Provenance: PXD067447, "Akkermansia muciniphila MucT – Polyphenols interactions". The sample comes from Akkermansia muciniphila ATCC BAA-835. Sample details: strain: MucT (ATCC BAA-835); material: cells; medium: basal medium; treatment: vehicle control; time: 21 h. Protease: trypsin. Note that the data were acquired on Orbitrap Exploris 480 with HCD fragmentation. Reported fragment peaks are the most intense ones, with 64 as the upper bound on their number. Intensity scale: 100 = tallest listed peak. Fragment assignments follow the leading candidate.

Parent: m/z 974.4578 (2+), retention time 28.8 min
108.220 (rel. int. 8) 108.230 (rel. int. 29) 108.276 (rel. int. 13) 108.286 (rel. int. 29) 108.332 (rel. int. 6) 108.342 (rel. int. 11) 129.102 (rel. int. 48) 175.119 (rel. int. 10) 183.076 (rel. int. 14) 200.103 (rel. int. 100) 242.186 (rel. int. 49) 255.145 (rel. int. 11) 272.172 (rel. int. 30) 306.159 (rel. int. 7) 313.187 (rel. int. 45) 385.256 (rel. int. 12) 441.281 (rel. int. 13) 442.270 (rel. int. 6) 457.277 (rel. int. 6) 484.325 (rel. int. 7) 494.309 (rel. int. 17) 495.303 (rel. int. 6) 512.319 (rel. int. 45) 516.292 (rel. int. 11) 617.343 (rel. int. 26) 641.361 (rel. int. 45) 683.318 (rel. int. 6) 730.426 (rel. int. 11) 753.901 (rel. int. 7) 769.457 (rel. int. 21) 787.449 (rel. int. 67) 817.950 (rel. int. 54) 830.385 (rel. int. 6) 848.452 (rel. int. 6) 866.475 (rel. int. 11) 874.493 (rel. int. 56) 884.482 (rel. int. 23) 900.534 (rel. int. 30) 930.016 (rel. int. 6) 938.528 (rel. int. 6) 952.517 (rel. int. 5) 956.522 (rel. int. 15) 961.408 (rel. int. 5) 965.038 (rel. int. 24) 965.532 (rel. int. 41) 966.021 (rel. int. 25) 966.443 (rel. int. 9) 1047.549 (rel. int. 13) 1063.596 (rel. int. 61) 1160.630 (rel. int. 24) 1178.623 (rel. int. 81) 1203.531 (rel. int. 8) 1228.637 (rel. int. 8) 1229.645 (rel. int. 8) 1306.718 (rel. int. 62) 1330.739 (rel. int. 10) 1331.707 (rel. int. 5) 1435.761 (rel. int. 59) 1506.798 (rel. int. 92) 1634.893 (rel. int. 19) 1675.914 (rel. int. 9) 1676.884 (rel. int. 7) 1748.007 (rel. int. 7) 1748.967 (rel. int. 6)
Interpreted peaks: y1 +R at 175.119; y2 +M at 306.159; y5 +TFE at 683.318; y6 +F at 830.385; y9 +NQM at 1203.531
Potential peptides:
* KGVSGSTQNQMFTFEMR [90%]
Mods: none
Molecular formula: C82H130N24O27S2
Calculated monoisotopic mass: 1946.8979 Da
Intensity explained: 3%
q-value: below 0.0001
Source protein: Meso-diaminopimelate D-dehydrogenase (Amuc_0581, B2UPE1)
Position in protein: 228-244
Apparently also in the isolation window: AQLKAEKDYIGLTMLPR [z=2] - b2 at 200.103; y2 at 272.172; b3 at 313.187; y3 at 385.256; b4 at 441.281; b5 at 512.319; y4 at 516.292; y5 at 617.343; b6 at 641.361; y6 at 730.426; b7 at 769.457; y7 at 787.449; b8 at 884.482; y8 at 900.534; b9 at 1047.549; y9 at 1063.596; b10 at 1160.630; y10 at 1178.623; y11 at 1306.718; b12 at 1330.739; y12 at 1435.761; y13 at 1506.798; y14 at 1634.893; b15 at 1675.914